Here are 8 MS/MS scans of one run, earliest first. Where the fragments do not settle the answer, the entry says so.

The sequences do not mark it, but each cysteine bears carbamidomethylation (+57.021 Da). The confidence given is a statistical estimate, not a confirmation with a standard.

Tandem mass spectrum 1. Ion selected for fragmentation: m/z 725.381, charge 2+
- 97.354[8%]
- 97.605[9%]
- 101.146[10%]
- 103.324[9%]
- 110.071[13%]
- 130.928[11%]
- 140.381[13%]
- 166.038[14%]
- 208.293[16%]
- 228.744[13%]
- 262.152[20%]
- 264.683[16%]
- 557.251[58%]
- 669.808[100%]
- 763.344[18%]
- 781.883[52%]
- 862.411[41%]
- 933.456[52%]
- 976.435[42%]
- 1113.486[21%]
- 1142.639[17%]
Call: unidentified
Precursor neutral mass: 1448.747 Da

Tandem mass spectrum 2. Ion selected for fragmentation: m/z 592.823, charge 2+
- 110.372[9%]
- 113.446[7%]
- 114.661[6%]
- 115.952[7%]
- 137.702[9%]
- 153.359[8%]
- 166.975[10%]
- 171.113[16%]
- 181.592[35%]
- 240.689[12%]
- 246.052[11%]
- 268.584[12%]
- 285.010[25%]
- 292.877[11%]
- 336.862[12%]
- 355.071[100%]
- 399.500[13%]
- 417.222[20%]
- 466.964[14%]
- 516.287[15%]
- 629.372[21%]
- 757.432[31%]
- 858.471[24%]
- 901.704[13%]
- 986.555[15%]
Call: PTAGLAGTGVQGR
Confidence: leaning, 70%
Other contenders: something unlisted [doubtful, 30%]
Precursor neutral mass: 1183.631 Da
Peaks accounted for: 171.113 a2, 516.287 y5, 858.471 y9, 986.555 y11

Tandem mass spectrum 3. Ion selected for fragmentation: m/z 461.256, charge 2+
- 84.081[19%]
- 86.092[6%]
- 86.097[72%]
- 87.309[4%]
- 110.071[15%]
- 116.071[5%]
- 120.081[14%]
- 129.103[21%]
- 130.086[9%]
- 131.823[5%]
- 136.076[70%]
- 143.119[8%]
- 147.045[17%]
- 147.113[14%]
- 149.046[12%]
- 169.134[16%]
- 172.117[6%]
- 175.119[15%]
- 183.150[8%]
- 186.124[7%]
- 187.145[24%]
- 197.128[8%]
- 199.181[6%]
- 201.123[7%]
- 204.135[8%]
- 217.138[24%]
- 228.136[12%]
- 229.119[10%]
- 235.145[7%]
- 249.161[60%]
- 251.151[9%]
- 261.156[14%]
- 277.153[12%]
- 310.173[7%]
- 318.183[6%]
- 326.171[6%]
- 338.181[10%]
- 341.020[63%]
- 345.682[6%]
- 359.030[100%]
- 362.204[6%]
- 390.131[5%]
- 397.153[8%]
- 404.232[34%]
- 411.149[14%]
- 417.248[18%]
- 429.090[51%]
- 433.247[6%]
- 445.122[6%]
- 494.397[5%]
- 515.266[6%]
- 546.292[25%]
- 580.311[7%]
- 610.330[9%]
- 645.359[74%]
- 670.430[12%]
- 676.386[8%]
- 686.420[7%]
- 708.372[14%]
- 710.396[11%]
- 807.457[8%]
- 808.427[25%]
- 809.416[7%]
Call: IYVEIER
Confidence: leaning, 80%
Other contenders: something unlisted [doubtful, 20%]
Precursor neutral mass: 920.497 Da
Peaks accounted for: 86.097 Imm-L/I, 136.076 Imm-Y, 175.119 y1, 249.161 a2, 277.153 b2, 417.248 y3, 546.292 y4, 645.359 y5, 808.427 y6

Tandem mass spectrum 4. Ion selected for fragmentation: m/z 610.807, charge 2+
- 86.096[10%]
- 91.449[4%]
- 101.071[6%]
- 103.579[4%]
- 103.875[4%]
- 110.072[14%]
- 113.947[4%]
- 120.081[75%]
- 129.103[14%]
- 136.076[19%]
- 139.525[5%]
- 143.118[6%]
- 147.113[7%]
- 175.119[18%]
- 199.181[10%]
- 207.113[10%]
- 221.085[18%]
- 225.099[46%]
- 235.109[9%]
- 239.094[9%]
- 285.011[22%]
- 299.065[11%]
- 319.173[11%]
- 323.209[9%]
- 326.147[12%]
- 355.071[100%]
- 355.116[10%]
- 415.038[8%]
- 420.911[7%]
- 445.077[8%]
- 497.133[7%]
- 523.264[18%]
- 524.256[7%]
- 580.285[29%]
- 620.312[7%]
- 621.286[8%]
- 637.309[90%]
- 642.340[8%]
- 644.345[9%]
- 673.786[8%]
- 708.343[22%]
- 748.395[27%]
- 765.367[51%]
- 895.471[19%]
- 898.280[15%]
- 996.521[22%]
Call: SHTFPELAYR
Confidence: leaning, 65%
Other contenders: something unlisted [doubtful, 35%]
Precursor neutral mass: 1219.599 Da
Peaks accounted for: 86.096 Imm-L/I, 110.072 Imm-H, 120.081 Imm-F, 136.076 Imm-Y, 175.119 y1, 225.099 b2, 326.147 b3, 748.395 y6, 895.471 y7, 996.521 y8

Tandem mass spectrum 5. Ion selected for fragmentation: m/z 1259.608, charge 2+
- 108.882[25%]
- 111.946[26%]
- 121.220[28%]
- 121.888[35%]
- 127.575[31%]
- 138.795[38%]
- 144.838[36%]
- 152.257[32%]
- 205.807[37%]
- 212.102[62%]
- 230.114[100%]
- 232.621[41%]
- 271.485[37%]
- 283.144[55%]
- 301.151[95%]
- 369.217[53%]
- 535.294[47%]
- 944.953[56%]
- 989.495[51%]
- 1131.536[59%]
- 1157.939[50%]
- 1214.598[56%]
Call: TQAPSYLQQNGVQNYMKYADAK
Confidence: tentative, 60%
Other contenders: something unlisted [tentative, 40%]
Precursor neutral mass: 2517.201 Da
Peaks accounted for: 212.102 b2-H2O, 230.114 b2, 283.144 b3-H2O, 301.151 b3, 989.495 y8, 1131.536 b10

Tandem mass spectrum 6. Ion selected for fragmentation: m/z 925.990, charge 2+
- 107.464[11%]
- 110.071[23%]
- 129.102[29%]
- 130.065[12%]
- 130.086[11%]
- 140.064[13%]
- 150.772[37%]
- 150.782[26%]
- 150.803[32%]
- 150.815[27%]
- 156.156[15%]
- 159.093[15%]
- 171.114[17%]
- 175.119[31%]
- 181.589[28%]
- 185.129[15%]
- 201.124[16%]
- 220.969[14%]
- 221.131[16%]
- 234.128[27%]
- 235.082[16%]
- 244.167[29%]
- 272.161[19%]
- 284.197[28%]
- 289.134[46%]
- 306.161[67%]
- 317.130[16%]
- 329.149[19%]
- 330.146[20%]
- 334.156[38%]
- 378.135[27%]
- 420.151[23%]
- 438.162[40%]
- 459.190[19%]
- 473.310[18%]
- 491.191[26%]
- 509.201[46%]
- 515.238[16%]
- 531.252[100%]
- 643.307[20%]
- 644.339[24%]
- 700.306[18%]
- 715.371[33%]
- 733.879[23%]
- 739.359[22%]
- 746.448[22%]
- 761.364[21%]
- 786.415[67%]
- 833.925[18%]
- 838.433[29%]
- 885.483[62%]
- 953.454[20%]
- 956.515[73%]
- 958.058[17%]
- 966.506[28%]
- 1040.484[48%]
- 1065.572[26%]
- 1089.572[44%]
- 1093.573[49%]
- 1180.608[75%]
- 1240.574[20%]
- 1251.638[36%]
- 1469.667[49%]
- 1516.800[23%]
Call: ALSLSQASHAVAALPSGDR
Confidence: confident, 99%
Other contenders: none in contention
Formula: C78H131N25O27 | Calculated mass: 1849.9646 Da | Explained intensity: 40% | Backbone bonds with an ion: 13 of 18 | Precursor neutral mass: 1849.965 Da | Residues whose order the peaks leave open: A1-L2, S5-Q6, P15-D18
Peaks accounted for: 110.071 Imm-H, 175.119 y1, 185.129 b2, 244.167 a3, 272.161 b3, 330.146 y3-NH3, 531.252 y5, 644.339 y6, 715.371 y7, 733.879 y15++, 786.415 y8, 833.925 y17++, 885.483 y9, 956.515 y10, 966.506 b10, 1065.572 b11, 1093.573 y11, 1180.608 y12, 1251.638 y13
Probably co-isolated: VALVNDSLSDVTSTTSSR [z=2] - 171.114 b2, 284.197 b3, 739.359 y7, 953.454 y9, 1040.484 y10, 1469.667 y14

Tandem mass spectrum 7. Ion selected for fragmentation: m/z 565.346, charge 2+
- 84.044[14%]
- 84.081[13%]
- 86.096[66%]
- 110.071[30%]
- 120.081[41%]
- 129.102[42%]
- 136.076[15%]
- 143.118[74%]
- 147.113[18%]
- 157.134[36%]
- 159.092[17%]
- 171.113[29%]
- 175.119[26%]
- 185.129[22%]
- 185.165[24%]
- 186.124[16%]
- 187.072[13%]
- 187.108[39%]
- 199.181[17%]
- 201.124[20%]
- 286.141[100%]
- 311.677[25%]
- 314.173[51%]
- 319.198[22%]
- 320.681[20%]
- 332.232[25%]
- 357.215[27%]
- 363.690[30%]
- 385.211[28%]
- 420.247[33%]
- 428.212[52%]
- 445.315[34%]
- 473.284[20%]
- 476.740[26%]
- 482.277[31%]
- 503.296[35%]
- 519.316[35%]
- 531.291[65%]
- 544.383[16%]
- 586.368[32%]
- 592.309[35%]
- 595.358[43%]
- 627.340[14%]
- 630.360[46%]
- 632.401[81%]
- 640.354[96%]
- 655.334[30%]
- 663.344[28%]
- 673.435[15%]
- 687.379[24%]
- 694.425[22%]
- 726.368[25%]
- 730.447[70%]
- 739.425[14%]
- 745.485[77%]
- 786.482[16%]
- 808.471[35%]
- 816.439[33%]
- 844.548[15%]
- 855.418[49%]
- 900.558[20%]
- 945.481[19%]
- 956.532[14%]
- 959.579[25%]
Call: no confident match
Precursor neutral mass: 1128.677 Da

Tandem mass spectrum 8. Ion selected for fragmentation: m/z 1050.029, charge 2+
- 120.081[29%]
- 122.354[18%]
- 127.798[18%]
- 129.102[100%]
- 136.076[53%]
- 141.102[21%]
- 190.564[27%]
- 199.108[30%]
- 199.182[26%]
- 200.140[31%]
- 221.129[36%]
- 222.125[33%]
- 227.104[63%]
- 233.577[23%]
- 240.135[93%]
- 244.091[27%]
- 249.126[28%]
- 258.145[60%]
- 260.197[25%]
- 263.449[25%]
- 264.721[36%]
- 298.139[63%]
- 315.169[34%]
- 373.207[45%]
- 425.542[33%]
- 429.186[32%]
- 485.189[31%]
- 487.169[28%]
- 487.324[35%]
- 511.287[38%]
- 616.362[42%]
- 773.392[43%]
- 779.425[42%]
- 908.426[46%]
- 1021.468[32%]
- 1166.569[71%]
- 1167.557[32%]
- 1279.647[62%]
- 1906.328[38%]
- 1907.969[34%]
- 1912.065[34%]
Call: EKSAIYQLEEEYENLLK
Confidence: fairly confident, 90%
Other contenders: none in contention
Formula: C94H147N21O33 | Calculated mass: 2098.0470 Da | Explained intensity: 38% | Backbone bonds with an ion: 7 of 16 | Precursor neutral mass: 2098.043 Da | Residues whose order the peaks leave open: E1-K2, S3-Q7, N14-L15, L16-K17
Peaks accounted for: 129.102 y1-H2O, 136.076 Imm-Y, 240.135 b2-H2O, 258.145 b2, 260.197 y2, 487.324 y4, 511.287 b5-H2O, 616.362 y5, 779.425 y6, 1166.569 y9, 1279.647 y10

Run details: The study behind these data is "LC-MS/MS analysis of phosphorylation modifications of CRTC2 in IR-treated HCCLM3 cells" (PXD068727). The analysed material came from Homo sapiens. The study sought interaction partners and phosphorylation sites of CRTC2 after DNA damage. CRTC2 pull-down with Dynabeads from irradiated cells; reduction, alkylation, overnight trypsin digestion; EASY-nLC 1200 C18 nano-LC, 130 min gradient; Orbitrap Eclipse, data-dependent acquisition, MS1 60,000 and MS2 15,000 resolution. The digesting enzyme was trypsin. Instrument = Orbitrap Eclipse; fragmentation = HCD.